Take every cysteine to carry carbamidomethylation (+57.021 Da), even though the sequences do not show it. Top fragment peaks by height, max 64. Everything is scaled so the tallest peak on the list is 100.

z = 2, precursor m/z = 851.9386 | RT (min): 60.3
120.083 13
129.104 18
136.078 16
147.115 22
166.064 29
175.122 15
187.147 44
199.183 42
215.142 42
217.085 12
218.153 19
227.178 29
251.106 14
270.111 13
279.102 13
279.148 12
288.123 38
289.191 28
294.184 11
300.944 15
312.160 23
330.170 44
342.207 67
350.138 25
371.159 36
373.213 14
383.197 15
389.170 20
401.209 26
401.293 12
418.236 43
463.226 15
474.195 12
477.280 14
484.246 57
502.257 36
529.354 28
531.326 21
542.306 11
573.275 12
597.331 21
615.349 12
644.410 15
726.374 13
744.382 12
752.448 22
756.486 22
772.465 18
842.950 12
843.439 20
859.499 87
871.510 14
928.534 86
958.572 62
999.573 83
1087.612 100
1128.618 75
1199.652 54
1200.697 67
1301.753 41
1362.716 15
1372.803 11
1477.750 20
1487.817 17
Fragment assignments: 120.083 -> imm. F, 129.104 -> y1-H2O, 147.115 -> y1, 166.064 -> b1, 279.148 -> b2, 294.184 -> y2, 542.306 -> y4, 752.448 -> y6, 843.439 -> precursor-NH3^2+
Best hit: [+27.9949]-HLNDNITDPITFFK, outside chance
Neutral mass: 1701.863 Da

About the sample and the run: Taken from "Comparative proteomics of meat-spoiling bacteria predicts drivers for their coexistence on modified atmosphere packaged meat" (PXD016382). Experimental condition: material: bacterial cells; medium: meat simulation medium; time: exponential growth phase. Proteolysis: trypsin. Acquisition: HCD on Q Exactive HF-X.